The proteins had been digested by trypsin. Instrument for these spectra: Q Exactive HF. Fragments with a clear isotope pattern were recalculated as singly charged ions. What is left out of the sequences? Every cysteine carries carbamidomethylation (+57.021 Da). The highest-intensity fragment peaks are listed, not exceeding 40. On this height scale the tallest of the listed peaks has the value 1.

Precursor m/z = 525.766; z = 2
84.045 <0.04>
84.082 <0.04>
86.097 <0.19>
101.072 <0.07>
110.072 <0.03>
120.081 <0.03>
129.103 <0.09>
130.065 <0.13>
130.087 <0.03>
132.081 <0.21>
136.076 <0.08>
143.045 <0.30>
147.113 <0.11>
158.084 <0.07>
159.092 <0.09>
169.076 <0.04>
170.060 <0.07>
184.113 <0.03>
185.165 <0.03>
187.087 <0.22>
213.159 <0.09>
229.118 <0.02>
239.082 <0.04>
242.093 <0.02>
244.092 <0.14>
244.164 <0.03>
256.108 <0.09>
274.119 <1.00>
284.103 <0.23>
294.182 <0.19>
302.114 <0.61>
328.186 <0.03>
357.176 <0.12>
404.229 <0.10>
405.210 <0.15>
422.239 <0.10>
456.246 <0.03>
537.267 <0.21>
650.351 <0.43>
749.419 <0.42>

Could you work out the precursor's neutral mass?
First m/z − 1.00728, then × 2: 1049.517 Da.

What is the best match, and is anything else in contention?
1. DWVLDQFK (prob. 0.99)

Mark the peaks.
84.045: immonium Q-NH3 | 84.082: immonium K-NH3 | 86.097: immonium L/I | 101.072: immonium Q | 120.081: immonium F | 129.103: y1-H2O | 130.087: y1-NH3 | 147.113: y1 | 159.092: immonium W | 185.165: internal VL-CO | 213.159: internal VL | 229.118: internal LD | 244.092: internal DQ | 274.119: a2 | 284.103: b2-H2O | 294.182: y2 | 302.114: b2 | 328.186: internal VLD | 357.176: internal LDQ | 404.229: y3-H2O | 405.210: y3-NH3 | 422.239: y3 | 456.246: internal VLDQ | 537.267: y4 | 650.351: y5 | 749.419: y6

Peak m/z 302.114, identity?
The peak at m/z 302.114 comes from b2, that is, the first 2 residues (DW), charge 1+.

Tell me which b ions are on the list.
b2.